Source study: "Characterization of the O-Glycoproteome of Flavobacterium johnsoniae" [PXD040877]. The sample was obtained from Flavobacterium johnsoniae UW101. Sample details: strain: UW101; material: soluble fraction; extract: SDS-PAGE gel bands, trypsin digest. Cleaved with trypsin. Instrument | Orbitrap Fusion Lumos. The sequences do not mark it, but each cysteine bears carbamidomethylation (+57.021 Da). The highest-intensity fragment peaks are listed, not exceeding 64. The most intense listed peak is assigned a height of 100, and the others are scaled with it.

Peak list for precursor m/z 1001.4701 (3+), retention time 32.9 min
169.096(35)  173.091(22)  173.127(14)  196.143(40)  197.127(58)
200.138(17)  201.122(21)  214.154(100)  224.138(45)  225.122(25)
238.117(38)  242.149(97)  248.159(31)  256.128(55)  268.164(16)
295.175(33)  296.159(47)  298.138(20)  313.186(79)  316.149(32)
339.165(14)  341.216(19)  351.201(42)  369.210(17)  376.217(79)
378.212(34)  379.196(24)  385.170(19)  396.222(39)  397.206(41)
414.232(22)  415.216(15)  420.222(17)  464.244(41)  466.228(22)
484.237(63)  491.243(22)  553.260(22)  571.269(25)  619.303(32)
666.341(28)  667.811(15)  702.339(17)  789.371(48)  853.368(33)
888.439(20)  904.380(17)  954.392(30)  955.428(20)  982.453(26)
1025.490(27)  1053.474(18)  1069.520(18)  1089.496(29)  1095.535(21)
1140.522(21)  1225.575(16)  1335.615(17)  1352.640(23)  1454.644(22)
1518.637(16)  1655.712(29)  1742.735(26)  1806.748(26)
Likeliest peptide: QLATPASIDSIVSSNGQEDHVSM(+15.99)GAN(+0.98)GATK
Confidence in the match: highly likely
PTMs: oxidation on M23 and deamidation on N26 | Error: -1.7 ppm | Explained intensity: 68% | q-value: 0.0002 | Protein match: Histidine ammonia-lyase (Fjoh_2576, A5FGR0) | Location: 415-444 | Organism: Flavobacterium johnsoniae | Order not shown by the fragments: Q1-L2, P5-D9, S10-V12, S13-N15, G16-D19, H20-V21, S22-M23, G24-A25, G27-A28, T29-K30
Fragment matches: int. PA = 169.10 | int. AT = 173.09 | int. SI-CO = 173.13 | int. SI = 201.12 | a2 = 214.15 | b2-H2O = 224.14 | b2-NH3 = 225.12 | int. PAS-H2O = 238.12 | b2 = 242.15 | y2 = 248.16 | int. PAS = 256.13 | b3-H2O = 295.18 | b3-NH3 = 296.16 | int. SID-H2O = 298.14 | b3 = 313.19 | int. SID = 316.15 | int. PASI = 369.21 | y4 = 376.22 | b4-H2O = 396.22 | b4-NH3 = 397.21 | b4 = 414.23 | int. DSIV = 415.22 | int. PASID = 484.24 | y5 = 491.24 | int. PASIDS = 571.27 | y7 = 619.30 | y8-CH4SO = 702.34 | y9-CH4SO = 789.37 | y9 = 853.37 | y10-CH4SO = 888.44 | y11-CH4SO = 1025.49 | y21^2 = 1053.47 | y11 = 1089.50 | y12-CH4SO = 1140.52 | y15-CH4SO = 1454.64 | y15 = 1518.64 | y17-CH4SO = 1655.71 | y18 = 1806.75